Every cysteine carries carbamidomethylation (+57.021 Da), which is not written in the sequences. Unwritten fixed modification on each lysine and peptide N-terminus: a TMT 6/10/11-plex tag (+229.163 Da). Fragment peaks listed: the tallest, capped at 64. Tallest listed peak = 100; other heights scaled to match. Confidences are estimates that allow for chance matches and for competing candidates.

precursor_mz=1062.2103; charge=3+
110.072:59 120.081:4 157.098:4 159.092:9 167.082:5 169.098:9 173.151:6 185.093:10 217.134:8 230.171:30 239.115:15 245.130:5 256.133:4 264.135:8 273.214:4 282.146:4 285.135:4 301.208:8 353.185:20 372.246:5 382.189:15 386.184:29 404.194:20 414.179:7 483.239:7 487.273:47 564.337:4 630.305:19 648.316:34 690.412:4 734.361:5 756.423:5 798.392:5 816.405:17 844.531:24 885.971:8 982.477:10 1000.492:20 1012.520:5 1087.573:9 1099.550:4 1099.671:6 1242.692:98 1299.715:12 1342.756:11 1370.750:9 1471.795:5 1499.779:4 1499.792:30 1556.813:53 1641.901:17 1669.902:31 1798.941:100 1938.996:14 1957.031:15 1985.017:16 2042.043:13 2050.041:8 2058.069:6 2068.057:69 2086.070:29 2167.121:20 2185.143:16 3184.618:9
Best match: AADKPWDGAEGLEWTVPSPAPFHTF (almost certain)
Chemical formula: C144[13C]8H216N32[15N]2O41 | Matched intensity: 92% | Bond coverage: 18 of 24 | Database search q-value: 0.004 | Protein match: Cytochrome c oxidase subunit 1 (ctaD, Q0KES7) | Taxon: Cupriavidus necator | Observed mass: 3183.609 Da | Stretches of unproven order: P5-W6, P17-S18, P19-A20, P21-F22, H23-F25
Ions assigned:
1798.94  b13
1242.69  b7
2068.06  b15-H2O
110.07  imm. H
1556.81  b11
487.27  b3
648.32  y5
1669.90  b12
230.17  intact tag
1499.79  b10
2086.07  b15
386.18  y3-H2O
844.53  b4
353.19  int PSPA
404.19  y3
2167.12  b16-H2O
1000.49  y9
630.31  y5-H2O
1641.90  a12
816.41  y7
1985.02  b14
2185.14  b16
382.19  int PFH
239.12  int HT
1957.03  a14
1299.72  b8
1342.76  a9
185.09  int PS
982.48  y9-H2O
159.09  imm. W
1370.75  b9
3184.62  parent
169.10  int PA
301.21  b1
264.14  int PSP-H2O
217.13  int PF-CO
483.24  int PFHT
2058.07  a15
167.08  int PS-H2O
798.39  y7-H2O
372.25  b2
1471.80  a10
756.42  int DKPW
245.13  int PF
273.21  a1
564.34  b6^2+
285.14  int FH
1099.55  y10
157.10  int PS-CO
120.08  imm. F
282.15  int PSP

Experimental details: organism=Cupriavidus necator H16. Sample conditions: strain: H16; material: cells. Proteins were cut into peptides with trypsin. The instrument was Q Exactive. Fragments with a clear isotope pattern were recalculated as singly charged ions.